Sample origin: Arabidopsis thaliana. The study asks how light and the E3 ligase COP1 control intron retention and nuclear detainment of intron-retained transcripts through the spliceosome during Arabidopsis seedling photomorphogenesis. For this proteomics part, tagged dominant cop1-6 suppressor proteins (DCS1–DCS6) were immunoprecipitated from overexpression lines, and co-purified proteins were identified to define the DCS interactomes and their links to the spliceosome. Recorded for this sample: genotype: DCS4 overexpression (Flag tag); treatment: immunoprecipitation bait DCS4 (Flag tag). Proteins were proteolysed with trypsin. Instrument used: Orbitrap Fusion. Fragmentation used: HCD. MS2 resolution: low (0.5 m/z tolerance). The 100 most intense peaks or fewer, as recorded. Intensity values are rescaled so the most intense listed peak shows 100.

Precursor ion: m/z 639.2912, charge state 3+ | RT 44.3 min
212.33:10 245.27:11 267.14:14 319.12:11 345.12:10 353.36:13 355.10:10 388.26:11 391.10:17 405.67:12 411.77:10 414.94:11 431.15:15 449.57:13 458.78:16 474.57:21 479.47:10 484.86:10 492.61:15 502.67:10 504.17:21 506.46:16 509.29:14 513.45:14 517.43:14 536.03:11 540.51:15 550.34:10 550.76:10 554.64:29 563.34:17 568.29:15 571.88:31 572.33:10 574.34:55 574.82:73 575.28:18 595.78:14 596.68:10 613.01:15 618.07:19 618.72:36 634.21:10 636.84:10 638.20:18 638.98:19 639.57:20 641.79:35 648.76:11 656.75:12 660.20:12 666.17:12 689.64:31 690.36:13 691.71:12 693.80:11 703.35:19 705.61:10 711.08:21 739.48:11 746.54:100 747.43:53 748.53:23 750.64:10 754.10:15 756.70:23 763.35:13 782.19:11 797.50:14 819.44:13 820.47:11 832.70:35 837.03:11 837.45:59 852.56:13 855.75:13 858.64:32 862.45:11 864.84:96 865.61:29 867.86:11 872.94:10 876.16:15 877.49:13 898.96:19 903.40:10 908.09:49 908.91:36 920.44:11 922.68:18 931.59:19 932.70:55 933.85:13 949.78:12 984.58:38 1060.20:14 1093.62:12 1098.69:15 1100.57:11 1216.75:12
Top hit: TSTDRFEM(ox)WGDGLQTR
Estimated probability: 99%
Other candidates: none close
Modifications: oxidation on M8
Error: -0.7 ppm
Explained intensity: 30%
Bond coverage: 9 of 15
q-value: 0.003
Protein's organism: Arabidopsis thaliana
Observed mass: 1914.852 Da
Order not shown by the fragments: T3-D4, R5-E7, L13-R16
Identified fragments: y7 at 746.54, y14^2 at 864.84, b7 at 837.45, y5 at 574.34, y8 at 932.70, y7 iso1 at 747.43, y15^2 at 908.09, b8 at 984.58, y6 at 689.64, y12^2 at 756.70, y9^2 at 540.51, y4 at 517.43, y8 iso1 at 933.85